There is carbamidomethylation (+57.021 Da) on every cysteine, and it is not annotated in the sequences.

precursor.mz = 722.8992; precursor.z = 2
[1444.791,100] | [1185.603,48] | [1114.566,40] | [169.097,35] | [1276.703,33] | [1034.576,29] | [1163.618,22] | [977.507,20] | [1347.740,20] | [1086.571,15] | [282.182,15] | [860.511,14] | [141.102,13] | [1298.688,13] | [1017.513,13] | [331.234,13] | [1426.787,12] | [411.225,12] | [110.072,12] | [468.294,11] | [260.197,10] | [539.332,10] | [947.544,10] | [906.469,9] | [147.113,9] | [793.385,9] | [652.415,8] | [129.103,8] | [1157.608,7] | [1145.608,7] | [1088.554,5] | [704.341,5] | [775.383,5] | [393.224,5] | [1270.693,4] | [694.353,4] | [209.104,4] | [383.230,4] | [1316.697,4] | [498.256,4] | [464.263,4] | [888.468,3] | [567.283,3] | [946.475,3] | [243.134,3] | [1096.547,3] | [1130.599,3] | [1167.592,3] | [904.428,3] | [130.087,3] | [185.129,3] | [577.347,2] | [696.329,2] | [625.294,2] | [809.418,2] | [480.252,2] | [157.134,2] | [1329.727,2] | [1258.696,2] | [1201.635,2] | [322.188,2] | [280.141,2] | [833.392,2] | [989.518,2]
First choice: PALESSHALAHALK
Confidence: high, 99%
Chemical formula: C64H105N19O19 | Intensity explained: 89% | Cleavage: one end was not made by the enzyme
Fragment ions:
- 147.113: y1+
- 260.197: y2+
- 331.234: y3+
- 468.294: y4+
- 539.332: y5+
- 652.415: y6+
- 860.511: y8+
- 947.544: y9+
- 1034.576: y10+
- 1163.618: y11+
- 1276.703: y12+
- 1347.740: y13+
- 169.097: b2+
- 282.182: b3+
- 411.225: b4+
- 498.256: b5+
- 793.385: b8+
- 906.469: b9+
- 977.507: b10+
- 1114.566: b11+
- 1185.603: b12+
- 1298.688: b13+
- 129.103: y1-H2O+
- 130.087: y1-NH3+
- 1145.608: y11-H2O+
- 1258.696: y12-H2O+
- 1329.727: y13-H2O+
- 567.283: b6-H2O+
- 704.341: b7-H2O+
- 1096.547: b11-H2O+
- 1167.592: b12-H2O+
- 141.102: a2+
- 383.230: a4+
- 1086.571: a11+
- 1157.608: a12+
- 1270.693: a13+
- 1444.791: prec+
- 157.134: internal-AL-CO
- 185.129: internal-AL
- 209.104: internal-HA
- 243.134: internal-LE
- 280.141: internal-AHA
- 322.188: internal-HAL
- 393.224: internal-HALA
- 110.072: imm(H)

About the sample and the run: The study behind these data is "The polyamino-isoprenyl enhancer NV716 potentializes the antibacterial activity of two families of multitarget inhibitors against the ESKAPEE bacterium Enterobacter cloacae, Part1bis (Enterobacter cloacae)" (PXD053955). Sample origin: Enterobacter cloacae. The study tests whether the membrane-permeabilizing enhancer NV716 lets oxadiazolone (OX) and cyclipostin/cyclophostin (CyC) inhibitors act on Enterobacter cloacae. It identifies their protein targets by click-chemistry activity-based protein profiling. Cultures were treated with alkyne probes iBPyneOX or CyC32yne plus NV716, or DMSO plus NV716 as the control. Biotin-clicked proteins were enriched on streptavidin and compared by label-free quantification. Experimental condition: strain: ATCC 23355; material: cell lysate; extract: streptavidin enrichment of click-labelled proteins. Proteins were digested with trypsin. Mass spectrometer: Q Exactive Plus. Charge deconvolution was applied to those fragments whose charge was readable.